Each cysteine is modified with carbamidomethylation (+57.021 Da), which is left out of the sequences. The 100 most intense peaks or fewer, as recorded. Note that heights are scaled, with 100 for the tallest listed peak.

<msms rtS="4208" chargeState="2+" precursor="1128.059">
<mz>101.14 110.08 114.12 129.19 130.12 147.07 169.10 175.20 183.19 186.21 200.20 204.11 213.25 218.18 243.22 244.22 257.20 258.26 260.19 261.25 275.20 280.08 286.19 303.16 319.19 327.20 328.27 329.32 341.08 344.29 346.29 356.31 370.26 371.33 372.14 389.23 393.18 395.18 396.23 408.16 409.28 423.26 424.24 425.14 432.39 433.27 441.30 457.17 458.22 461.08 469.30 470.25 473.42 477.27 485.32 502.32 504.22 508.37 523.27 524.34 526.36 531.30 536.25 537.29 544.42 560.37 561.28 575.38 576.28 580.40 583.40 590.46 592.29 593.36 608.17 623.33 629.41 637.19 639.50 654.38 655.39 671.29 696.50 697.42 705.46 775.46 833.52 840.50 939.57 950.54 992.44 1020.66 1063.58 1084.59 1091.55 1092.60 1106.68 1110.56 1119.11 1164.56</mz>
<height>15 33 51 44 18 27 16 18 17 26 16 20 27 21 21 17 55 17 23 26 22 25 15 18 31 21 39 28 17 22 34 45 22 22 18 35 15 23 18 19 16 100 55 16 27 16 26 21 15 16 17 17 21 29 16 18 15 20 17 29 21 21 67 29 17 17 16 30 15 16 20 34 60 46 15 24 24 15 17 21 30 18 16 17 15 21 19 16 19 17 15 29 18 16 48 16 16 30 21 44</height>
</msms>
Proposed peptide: AGQVLGELDHAPYENALMQAK
How sure: firm, 99%
Formula: C98H155N27O32S | Calculated mass: 2254.1052 Da | Bonds covered: 14 of 20
Peak assignments:
101.14  a2
110.08  imm(H)
129.19  b2
147.07  y1
200.20  y2-H2O
218.18  y2
257.20  b3
328.27  y3-H2O or a4
346.29  y3
356.31  b4
441.30  a5
469.30  b5
477.27  y4
508.37  b6-H2O
526.36  b6
590.46  y5
655.39  b7
775.46  y7
1020.66  b10
1091.55  b11
1092.60  b11 isotope
1119.11  prec-H2O++
1164.56  y10

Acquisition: Recorded for this sample: organism: Salmonella enterica serovar Typhimurium; material: cells; medium: M9CA medium with glucose. Protease: trypsin. The spectra were recorded on Orbitrap Fusion Lumos. Fragment masses are of low resolution, good to about 0.5 m/z.